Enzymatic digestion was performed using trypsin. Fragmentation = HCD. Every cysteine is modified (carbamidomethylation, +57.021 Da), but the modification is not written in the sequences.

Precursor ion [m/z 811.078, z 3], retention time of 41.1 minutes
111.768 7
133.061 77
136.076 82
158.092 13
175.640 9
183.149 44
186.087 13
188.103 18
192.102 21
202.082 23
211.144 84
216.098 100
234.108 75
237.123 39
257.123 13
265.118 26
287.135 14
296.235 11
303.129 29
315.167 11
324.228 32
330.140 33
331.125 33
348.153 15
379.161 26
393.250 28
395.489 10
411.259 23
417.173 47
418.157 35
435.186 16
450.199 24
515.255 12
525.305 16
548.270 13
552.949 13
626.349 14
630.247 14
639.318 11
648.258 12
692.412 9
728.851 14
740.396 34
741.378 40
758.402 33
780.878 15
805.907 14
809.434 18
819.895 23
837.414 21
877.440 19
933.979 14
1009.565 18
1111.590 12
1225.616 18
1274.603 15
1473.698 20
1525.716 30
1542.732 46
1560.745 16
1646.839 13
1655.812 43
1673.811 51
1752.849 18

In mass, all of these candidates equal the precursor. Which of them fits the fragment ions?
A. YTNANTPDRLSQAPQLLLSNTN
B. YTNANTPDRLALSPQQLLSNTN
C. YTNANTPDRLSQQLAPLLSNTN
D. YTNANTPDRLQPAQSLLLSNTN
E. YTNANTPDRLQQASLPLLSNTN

The peptide is YTNANTPDRLQQASLPLLSNTN (E). Matched ions (b and y): 8 for A, 8 for B, 11 for C, 9 for D and 15 for E.

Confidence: near certain
Assignments:
mz,ion
133.061,y1 +N
234.108,y2 +T
348.153,y3 +N
435.186,y4 +S
548.270,y5 +L
758.402,y7 +PL
265.118,b2 +YT
379.161,b3 +N
450.199,b4 +A
1274.603,b11
1473.698,b13 +QA
1560.745,b14 +S
780.878,b14++
1673.811,b15 +L
837.414,b15++
216.098,y2-H2O
330.140,y3-H2O
331.125,y3-NH3
417.173,y4-H2O
418.157,y4-NH3
740.396,y7-H2O
741.378,y7-NH3
648.258,b6-NH3
728.851,b13-NH3++
1542.732,b14-H2O
1655.812,b15-H2O
1752.849,b16-H2O
877.440,b16-NH3++
933.979,b17-NH3++
237.123,a2
158.092,internal NA-CO
183.149,internal LP-CO
186.087,internal NA
202.082,internal SN
211.144,internal LP
257.123,internal QQ
287.135,internal TNA
303.129,internal SNT
315.167,internal LSN
324.228,internal LPL
411.259,internal SLPL
525.305,internal PLLSN
626.349,internal PLLSNT
136.076,imm. Y